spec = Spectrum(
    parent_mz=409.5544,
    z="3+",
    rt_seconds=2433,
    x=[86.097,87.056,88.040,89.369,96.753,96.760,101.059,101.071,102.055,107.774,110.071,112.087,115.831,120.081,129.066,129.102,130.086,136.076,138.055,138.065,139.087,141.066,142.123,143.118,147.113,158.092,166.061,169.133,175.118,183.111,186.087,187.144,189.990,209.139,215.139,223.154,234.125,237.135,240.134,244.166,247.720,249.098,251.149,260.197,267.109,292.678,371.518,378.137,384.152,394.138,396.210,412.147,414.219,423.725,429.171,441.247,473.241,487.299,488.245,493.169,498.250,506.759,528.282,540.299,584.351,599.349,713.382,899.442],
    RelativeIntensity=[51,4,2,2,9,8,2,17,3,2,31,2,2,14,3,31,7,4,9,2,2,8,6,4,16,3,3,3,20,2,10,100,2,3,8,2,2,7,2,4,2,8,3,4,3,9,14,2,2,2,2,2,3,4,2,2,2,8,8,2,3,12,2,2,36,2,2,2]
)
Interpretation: TIGGANEPPSKR
Certainty: very high, 99%
Mods: none
Calculated monoisotopic mass: 1225.6415 Da
Matched intensity: 54%
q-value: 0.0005
From protein: K Homology domain-containing protein (TRIADDRAFT_53440, B3RP85)
Location: 69-80
Precursor neutral mass: 1225.641 Da
Peak labels: {"86.097": "Imm-L/I", "87.056": "Imm-N", "101.071": "int. GA-CO", "102.055": "Imm-E", "112.087": "Imm-R-NH3", "129.066": "int. GA", "158.092": "y1-NH3", "175.118": "y1", "186.087": "int. AN", "187.144": "a2", "215.139": "b2", "244.166": "a3", "292.678": "y5^2", "414.219": "y7^2", "487.299": "y4", "498.250": "y10-NH3^2", "506.759": "y10^2", "584.351": "y5", "713.382": "y6"}

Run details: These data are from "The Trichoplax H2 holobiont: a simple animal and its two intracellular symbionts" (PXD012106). The sample was taken from Trichoplax sp. H2. Sample details: material: whole animals. Protein cleavage by trypsin. Instrument: Q Exactive (fragmentation by HCD).